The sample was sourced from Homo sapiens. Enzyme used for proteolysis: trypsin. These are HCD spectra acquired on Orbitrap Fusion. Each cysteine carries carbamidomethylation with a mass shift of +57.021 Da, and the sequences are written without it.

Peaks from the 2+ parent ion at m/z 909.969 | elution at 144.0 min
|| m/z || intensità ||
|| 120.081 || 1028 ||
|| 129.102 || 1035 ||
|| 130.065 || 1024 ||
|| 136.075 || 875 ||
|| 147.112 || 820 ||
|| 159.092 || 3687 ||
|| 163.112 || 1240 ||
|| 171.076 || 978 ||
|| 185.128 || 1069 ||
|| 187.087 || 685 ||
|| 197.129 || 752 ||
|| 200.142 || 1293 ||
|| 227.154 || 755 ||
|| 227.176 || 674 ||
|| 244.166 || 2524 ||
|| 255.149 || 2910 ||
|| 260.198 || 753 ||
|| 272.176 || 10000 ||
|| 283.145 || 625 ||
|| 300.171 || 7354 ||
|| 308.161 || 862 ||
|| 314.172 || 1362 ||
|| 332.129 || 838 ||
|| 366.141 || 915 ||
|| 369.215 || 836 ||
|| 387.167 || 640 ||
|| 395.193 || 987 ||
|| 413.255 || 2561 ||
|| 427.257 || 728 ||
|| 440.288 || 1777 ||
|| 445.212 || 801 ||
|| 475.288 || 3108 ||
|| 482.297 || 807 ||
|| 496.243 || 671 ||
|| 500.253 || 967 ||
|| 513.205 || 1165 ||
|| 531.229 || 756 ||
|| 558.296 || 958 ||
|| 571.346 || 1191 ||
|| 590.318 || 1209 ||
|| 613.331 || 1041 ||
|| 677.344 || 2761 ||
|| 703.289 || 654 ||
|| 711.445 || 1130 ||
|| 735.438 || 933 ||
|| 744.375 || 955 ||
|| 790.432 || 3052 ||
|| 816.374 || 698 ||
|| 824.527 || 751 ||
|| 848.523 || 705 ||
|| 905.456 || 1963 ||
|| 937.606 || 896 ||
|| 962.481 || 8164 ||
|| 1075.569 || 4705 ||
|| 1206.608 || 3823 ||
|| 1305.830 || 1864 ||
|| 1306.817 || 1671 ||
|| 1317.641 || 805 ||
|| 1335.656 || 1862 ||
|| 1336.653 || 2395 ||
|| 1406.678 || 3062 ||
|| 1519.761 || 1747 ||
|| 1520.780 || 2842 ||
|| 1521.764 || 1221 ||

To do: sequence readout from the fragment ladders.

The precursor, m/z 909.969 with charge state 2+, has neutral mass 1817.923 Da.

y series, C-terminal residue first, counted from water plus a proton (19.018):
y1 147.112: +128.094 = K
y2 260.198: +113.086 = L/I
y4 475.288: +215.090 = a mass that would fit N + T, or Q + S
y5 590.318: +115.030 = D
y6 677.344: +87.026 = S
y7 790.432: +113.088 = L/I
y8 905.456: +115.024 = D
y9 962.481: +57.025 = G
y10 1075.569: +113.088 = L/I
y11 1206.608: +131.039 = M
y12 1335.656: +129.048 = E
y13 1406.678: +71.022 = A
y14 1519.761: +113.083 = L/I
Subtract the last y ion from the whole peptide (MH+): 299.17 = a mass that would fit L/I + W

b series, reading in from the N-terminus, initial value a proton (1.007):
b2 300.171: +299.164 = a mass that would fit L/I + W
b3 413.255: +113.084 = L/I
b5 613.331: +200.076 = a mass that would fit A + E
b6 744.375: +131.044 = M

These steps get as far as <299.164>LAEMLGDLSD<215.090>LK, leaving the gaps open. Any L could be I.

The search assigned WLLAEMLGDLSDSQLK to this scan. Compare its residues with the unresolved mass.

- WL: calculated 299.163, observed 299.164
- SQ: calculated 215.091, observed 215.090
Peptide mass: 1817.923 Da (calculated).

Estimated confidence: near certain
Ion assignments: y1-H2O (129.102), y1 (147.112), Imm-W (159.092), internal LA (185.128), internal LL (227.176), y2 (260.198), a2 (272.176), b2 (300.171), internal LAE (314.172), internal AEM (332.129), b3 (413.255), internal LLAE (427.257), internal LAEM (445.212), y4 (475.288), y5 (590.318), b5 (613.331), y6 (677.344), b6 (744.375), y7 (790.432), y8 (905.456), y9 (962.481), y10 (1075.569), y11 (1206.608), y12-H2O (1317.641), y12 (1335.656), y12 isotope (1336.653), y13 (1406.678), y14 (1519.761)